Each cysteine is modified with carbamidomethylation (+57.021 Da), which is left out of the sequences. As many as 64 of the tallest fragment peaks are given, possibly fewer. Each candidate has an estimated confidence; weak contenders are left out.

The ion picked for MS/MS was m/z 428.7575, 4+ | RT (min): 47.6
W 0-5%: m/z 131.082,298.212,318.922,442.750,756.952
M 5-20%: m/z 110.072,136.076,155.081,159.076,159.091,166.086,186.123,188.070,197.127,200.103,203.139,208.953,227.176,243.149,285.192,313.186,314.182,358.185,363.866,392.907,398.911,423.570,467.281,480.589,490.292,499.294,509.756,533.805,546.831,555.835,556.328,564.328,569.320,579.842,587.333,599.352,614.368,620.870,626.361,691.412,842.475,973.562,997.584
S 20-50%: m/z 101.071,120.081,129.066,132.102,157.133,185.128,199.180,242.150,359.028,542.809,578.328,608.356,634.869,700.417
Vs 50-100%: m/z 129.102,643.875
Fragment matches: 643.875 y14++, 700.417 y15++, 608.356 y13++, 129.066 b2+, 242.150 int GAI, 634.869 y14-H2O++, 132.102 y1+, 101.071 a2+, 185.128 y2-H2O+, 200.103 b3+, 973.562 y10+, 599.352 y13-H2O++, 467.281 y15+++, 313.186 b4+, 285.192 a4+, 203.139 y2+, 691.412 y15-H2O++, 314.182 int AGGK, 579.842 y12++, 756.952 y16++, 298.212 int AII
Proposed peptides:
  AGAIIAGGKGGAKEKISAL | 0.99
Modifications: none | Calculated mass: 1710.9992 Da | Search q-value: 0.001 | Protein: Succinate--CoA ligase [ADP/GDP-forming] subunit alpha, mitochondrial (SUCLG1, P53597) | Position in protein: 300-318 | Peptide ends: one end was not made by the enzyme | Order taken from the database: A1-G2, G8-K9, G10-S17

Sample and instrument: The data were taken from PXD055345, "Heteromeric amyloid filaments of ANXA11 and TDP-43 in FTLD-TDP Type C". The sample was taken from Homo sapiens. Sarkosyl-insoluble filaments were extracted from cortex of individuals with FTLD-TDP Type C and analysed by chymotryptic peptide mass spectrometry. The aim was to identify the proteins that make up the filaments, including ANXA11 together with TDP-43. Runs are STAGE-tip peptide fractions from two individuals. Recorded for this sample: material: prefrontal cortex, sarkosyl-insoluble filament extract; clinical group: FTLD-TDP type C; extract: sarkosyl-insoluble, chymotrypsin digest; fraction: 4. The protease here was chymotrypsin. Data were collected with HCD fragmentation on Q Exactive Plus.